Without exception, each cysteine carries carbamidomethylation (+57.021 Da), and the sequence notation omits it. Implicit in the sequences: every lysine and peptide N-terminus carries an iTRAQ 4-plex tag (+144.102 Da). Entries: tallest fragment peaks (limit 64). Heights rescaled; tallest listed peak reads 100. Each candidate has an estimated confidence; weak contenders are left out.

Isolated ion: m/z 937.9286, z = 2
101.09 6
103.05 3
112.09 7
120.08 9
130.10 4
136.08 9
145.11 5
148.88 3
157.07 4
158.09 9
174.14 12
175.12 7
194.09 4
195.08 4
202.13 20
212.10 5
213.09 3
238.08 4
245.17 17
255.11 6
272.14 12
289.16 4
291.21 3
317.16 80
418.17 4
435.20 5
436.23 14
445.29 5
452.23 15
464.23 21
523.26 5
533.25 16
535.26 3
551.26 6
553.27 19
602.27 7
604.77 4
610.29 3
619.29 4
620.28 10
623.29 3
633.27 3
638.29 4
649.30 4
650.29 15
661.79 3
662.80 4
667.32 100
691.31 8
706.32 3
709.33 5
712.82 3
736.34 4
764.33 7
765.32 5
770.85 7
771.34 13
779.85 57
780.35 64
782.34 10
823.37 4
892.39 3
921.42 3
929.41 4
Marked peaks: y(1) +R 175.12, y(2) +N 289.16, y(3) +Y 452.23, y(4) +T 553.27, y(5) +N 667.32, y(6) +D 782.34, y(10)++ 619.29, y(11)++ +S 662.80, y(12)++ +S 706.32, y(13)++ +F 779.85, b(1) +G 202.13, b(2) +D 317.16, b(3) +F 464.23, b(4) +S 551.26, b(5) +S 638.29, b(6) +A 709.33, b(7) +N 823.37, b(10)++ +NRD 604.77, b(11)++ +N 661.79, y(1)-NH3 158.09, y(2)-NH3 272.14, y(3)-NH3 435.20, y(4)-H2O 535.26, y(5)-H2O 649.30, y(5)-NH3 650.29, y(6)-H2O 764.33, y(6)-NH3 765.32, y(7)-NH3 921.42, y(13)-H2O++ 770.85, y(13)-NH3++ 771.34, b(4)-H2O 533.25, b(5)-H2O 620.28, b(6)-H2O 691.31, a(1) 174.14, a(3) 436.23, a(4) 523.26, a(5) 610.29, p-NH3++ 929.41, imm(R-NH3) 112.09, imm(F) 120.08, imm(Y) 136.08, whole tag 145.11, y(13)++ 13C 780.35
Likeliest peptide: GDFSSANNRDNTYNR
Certainty: confident
Lower-ranked matches: n/a
Calculated monoisotopic mass: 1873.8425 Da
Error: +0.1 ppm
Backbone bonds with an ion: 13 of 14
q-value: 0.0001
Organism: Homo sapiens
Order not shown by the fragments: N8-R9

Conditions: The origin of the sample is Homo sapiens. Conditions of this sample: material: brain vessel tissue; groups in itraq mix: control and three intracranial aneurysm subgroups (pooled). enzyme=trypsin. Instrument: LTQ Orbitrap, HCD.